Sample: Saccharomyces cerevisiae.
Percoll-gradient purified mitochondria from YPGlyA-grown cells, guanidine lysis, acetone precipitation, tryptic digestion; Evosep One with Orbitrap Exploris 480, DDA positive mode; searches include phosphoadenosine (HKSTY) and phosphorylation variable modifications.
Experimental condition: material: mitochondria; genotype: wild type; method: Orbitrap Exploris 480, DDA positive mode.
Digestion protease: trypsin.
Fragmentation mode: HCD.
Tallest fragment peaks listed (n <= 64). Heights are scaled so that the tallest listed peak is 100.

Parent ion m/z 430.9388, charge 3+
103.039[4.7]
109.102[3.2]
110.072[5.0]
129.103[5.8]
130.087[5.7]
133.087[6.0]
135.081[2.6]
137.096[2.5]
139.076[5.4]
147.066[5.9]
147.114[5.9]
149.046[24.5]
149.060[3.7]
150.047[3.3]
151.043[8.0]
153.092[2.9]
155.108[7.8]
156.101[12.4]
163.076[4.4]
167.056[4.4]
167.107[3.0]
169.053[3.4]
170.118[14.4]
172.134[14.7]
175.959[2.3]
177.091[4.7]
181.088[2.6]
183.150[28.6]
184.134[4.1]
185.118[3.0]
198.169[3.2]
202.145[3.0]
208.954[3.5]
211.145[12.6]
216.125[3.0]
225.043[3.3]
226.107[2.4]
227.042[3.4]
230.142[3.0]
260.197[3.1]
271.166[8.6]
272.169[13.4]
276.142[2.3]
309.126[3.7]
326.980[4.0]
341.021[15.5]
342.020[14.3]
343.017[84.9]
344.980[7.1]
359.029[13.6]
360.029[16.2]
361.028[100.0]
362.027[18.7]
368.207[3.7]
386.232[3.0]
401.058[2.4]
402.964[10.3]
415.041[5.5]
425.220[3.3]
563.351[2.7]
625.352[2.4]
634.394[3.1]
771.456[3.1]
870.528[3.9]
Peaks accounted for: [(147.11, "y1"), (260.20, "y2"), (563.35, "y5"), (634.39, "y6"), (771.46, "y7"), (386.23, "y7²⁺"), (870.53, "y8"), (211.15, "b2"), (129.10, "y1-H2O"), (130.09, "y1-NH3"), (183.15, "a2"), (110.07, "imm. H")]
Proposed peptide: PLPLVHAFGVLK (probable)
Modified residues: none
Calculated monoisotopic mass: 1289.7860 Da
Backbone bonds with an ion: 7 of 11
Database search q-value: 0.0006
Protein: Fumarate hydratase, mitochondrial (FUM1, P08417)
Protein positions: 67-78
Specificity: one end was not made by the enzyme
Order not fixed by the main ion series: P1-L2, P3-L4, F8-V10